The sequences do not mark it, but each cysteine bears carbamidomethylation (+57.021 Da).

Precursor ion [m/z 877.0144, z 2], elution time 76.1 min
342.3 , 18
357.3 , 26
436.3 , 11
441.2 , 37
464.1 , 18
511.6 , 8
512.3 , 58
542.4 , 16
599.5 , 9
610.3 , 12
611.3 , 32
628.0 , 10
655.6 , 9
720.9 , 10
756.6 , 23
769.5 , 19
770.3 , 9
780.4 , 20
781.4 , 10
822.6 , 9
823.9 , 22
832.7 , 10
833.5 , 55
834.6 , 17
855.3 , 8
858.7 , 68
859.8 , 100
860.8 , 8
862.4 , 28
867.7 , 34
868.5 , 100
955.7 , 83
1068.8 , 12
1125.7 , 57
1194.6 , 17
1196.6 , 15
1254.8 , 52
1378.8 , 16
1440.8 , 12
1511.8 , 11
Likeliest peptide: QIASVEGISVNLGKPIK (very strong, 99%)
PTMs: none
Elemental formula: C78H137N21O24
Theoretical neutral mass: 1752.0145 Da
Precursor mass error: -0.2 ppm
Matched intensity: 43%
Bonds covered: 10 of 16
From protein: ADP-ribosylation factor-binding protein GGA1 (GGA1, Q06336)
Species: Saccharomyces cerevisiae
Observed mass: 1752.014 Da
Fragment annotation: 357.3 (y3), 542.4 (y5), 655.6 (y6), 769.5 (y7), 955.7 (y9), 1068.8 (y10), 1125.7 (y11), 1254.8 (y12), 628.0 (y12^2), 1440.8 (y14), 720.9 (y14^2), 1511.8 (y15), 756.6 (y15^2), 610.3 (b6-H2O), 611.3 (b6-NH3), 780.4 (b8-H2O), 1194.6 (b12-NH3), 1378.8 (b14-H2O), 867.7 (parent-H2O^2)

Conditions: The sample was taken from Saccharomyces cerevisiae. The study looks for older proteins that are asymmetrically kept by budding yeast mother cells during division. Cells were synchronized in G1 with alpha-factor mating pheromone, then grown through one cycle while newly made proteins were labelled with a stable isotope amino acid. Mother and daughter cells were then separated and analysed in three datasets, each split into fractions. The sample: material: mother cells; treatment: alpha-factor synchronization; time: one cell cycle after G1 release; fraction: fraction 22. The protein sample was treated with trypsin for digestion. Instrument = LTQ Orbitrap. The fragment scans are low resolution (about ±0.5 m/z).